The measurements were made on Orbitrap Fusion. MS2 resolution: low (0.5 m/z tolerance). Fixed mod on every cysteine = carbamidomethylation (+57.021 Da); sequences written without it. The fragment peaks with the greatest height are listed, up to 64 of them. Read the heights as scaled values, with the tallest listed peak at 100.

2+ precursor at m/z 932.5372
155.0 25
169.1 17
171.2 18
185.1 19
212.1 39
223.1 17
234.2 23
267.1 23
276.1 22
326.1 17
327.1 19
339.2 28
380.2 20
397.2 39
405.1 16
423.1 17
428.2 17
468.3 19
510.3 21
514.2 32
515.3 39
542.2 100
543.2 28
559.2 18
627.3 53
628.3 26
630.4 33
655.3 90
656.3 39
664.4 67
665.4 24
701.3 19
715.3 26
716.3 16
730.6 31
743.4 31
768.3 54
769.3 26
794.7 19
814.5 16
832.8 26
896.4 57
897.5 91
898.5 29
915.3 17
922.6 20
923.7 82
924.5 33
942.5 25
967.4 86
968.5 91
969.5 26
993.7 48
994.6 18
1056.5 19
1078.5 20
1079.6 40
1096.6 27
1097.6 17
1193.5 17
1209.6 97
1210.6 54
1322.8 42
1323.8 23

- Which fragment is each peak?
  b4+ = 542.2 | y11+ = 1209.6 | y8+ = 897.5 | y9+ = 968.5 | b5+ = 655.3 | b8+ = 967.4 | precursor-H2O++ = 923.7 | y6+ = 664.4 | b7+ = 896.4 | y11+ isotope = 1210.6 | b6+ = 768.3 | y12+ = 1322.8 | b5+ isotope = 656.3 | y13++ = 730.6 | y8+ isotope = 898.5 | b4+ isotope = 543.2 | y3+ = 339.2 | y10+ = 1096.6 | b6+ isotope = 769.3 | y9+ isotope = 969.5 | y1+ = 155.0 | y6+ isotope = 665.4 | y12+ isotope = 1323.8 | b2+ = 276.1 | y4+ = 468.3 | y10+ isotope = 1097.6 | b3+ = 405.1

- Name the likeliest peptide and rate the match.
  FQEHIIQAPK[Label:13C(6)15N(2)]PVEAIK[Label:13C(6)15N(2)] - 0.99